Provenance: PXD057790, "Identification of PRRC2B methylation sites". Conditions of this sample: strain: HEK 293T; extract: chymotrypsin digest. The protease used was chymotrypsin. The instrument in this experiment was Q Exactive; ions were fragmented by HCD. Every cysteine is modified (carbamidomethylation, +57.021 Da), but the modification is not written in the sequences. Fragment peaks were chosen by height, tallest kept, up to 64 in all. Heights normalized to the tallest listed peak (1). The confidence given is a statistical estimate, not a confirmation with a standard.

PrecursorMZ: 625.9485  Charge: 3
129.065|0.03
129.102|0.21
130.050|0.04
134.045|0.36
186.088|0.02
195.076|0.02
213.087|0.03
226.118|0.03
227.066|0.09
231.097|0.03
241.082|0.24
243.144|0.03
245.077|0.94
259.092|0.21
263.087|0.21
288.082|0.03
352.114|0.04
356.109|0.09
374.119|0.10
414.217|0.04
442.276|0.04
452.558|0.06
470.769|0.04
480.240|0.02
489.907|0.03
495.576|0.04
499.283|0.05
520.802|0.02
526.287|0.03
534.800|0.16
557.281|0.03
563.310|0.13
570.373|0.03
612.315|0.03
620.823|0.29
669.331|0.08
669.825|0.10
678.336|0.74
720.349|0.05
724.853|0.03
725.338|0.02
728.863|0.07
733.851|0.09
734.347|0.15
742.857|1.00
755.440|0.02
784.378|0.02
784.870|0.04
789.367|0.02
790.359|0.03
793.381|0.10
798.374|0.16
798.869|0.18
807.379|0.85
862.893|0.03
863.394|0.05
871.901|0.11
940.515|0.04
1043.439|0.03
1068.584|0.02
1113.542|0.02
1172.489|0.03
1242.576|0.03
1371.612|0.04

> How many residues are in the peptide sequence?
Its length is 19 residues.

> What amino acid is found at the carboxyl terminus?
Residue: aspartate (D).

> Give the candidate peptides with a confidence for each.
KNAKKGQGGAGAGDDEEED
Probability: 99%

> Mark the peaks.
129.065	GA internal
134.045	y1
186.088	NA internal
226.118	b2-NH3
231.097	EE-CO internal
241.082	EE-H2O internal
243.144	b2
245.077	y2-H2O
259.092	EE internal
263.087	y2
288.082	GDD internal
374.119	y3-H2O
442.276	b4
470.769	b10(2+)
499.283	b11(2+)
526.287	b12-NH3(2+)
534.800	b12(2+)
563.310	b13(2+)
570.373	b5
612.315	b14-NH3(2+)
620.823	b14(2+)
669.331	b15-H2O(2+)
669.825	b15-NH3(2+)
678.336	b15(2+)
733.851	b16-H2O(2+)
734.347	b16-NH3(2+)
742.857	b16(2+)
798.374	b17-H2O(2+)
798.869	b17-NH3(2+)
807.379	b17(2+)
862.893	b18-H2O(2+)
863.394	b18-NH3(2+)
871.901	b18(2+)
1068.584	b12

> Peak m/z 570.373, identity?
Ion b5 is the peak at m/z 570.373: the first 5 residues (KNAKK), charge 1+.

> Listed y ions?
y1 and y2.